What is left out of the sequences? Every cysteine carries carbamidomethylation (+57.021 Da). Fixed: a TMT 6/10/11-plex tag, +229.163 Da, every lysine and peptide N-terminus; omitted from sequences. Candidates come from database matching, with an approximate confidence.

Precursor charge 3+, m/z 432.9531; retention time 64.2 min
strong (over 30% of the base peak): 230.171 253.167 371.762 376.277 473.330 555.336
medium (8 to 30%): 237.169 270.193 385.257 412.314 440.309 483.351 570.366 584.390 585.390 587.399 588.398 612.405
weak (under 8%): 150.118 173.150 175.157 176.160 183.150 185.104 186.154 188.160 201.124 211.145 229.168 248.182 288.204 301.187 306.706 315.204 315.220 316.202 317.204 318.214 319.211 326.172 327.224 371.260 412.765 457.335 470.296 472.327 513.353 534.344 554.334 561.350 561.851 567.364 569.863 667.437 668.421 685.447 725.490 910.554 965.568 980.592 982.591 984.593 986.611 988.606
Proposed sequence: PLDLRPK
Estimated confidence: almost certain
Molecular formula: C54[13C]8H107N13[15N]2O14 | Precursor error: +3.4 ppm | Backbone bonds with an ion: 6 of 6 | Order not fixed by the main ion series: none
Ions assigned: y_2 473.330 | b_3 555.336 | y_4^2+ 371.762 | cleaved tag 230.171 | y_1 376.277 | b_2 440.309 | int LR 270.193 | y_2^2+ 237.169 | a_2 412.314 | y_3-NH3 612.405 | y_3-NH3^2+ 306.706 | y_3^2+ 315.220 | b_4 668.421 | b_1 327.224 | b_5^2+ 412.765 | y_4-NH3 725.490

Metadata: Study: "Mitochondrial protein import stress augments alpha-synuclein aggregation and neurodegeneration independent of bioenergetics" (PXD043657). Sample: Mus musculus. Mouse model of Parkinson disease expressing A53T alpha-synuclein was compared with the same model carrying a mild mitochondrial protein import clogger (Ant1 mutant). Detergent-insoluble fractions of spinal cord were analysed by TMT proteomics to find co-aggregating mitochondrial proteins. Recorded for this sample: material: spinal cord, Triton X-100 insoluble fraction; extract: 0.5% Triton X-100 insoluble fraction. Enzymatic digestion was performed using trypsin. The instrument used was Orbitrap Fusion Lumos.